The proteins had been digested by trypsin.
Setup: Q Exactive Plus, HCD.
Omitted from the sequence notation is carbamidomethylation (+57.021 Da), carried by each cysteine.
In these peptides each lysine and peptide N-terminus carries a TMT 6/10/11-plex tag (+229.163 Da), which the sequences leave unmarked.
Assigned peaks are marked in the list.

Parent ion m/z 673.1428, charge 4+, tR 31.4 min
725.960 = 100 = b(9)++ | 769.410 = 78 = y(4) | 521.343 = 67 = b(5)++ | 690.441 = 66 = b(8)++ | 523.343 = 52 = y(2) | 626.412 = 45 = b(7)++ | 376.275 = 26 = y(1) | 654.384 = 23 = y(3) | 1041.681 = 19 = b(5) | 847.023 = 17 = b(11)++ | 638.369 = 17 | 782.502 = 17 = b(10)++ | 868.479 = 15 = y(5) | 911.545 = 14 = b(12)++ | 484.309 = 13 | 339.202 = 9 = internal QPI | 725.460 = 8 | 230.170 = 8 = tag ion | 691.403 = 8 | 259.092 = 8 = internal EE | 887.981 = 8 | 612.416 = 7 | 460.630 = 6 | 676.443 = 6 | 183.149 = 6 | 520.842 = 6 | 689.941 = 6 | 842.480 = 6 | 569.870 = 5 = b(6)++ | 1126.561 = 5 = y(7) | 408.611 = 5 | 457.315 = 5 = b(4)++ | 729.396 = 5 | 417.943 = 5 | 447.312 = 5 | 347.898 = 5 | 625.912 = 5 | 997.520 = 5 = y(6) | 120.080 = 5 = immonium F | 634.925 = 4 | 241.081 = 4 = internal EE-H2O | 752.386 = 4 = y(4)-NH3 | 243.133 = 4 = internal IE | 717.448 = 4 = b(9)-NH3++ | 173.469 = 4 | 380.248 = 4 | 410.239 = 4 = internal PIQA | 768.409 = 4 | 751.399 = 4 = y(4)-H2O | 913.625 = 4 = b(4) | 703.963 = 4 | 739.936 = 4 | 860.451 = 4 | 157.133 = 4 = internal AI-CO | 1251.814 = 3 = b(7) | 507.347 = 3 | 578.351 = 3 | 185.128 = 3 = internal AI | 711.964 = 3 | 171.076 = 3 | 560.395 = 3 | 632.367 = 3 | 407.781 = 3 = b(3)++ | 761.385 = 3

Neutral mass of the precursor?
With 1.00728 as the proton mass, (m/z − 1.00728) × 4 = 2688.542 Da.

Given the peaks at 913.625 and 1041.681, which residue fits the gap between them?
The spacing comes out at 128.056. That corresponds to glutamine (Q), residue mass 128.059.

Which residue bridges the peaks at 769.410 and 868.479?
Difference 99.069, in line with valine (V) (residue mass 99.068).

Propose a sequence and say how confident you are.
KLNVQPIQAIEEVN[Deamidated]MFK [confident, 99%]

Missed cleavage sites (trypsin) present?
Cleavage did not occur after K1; the total is 1.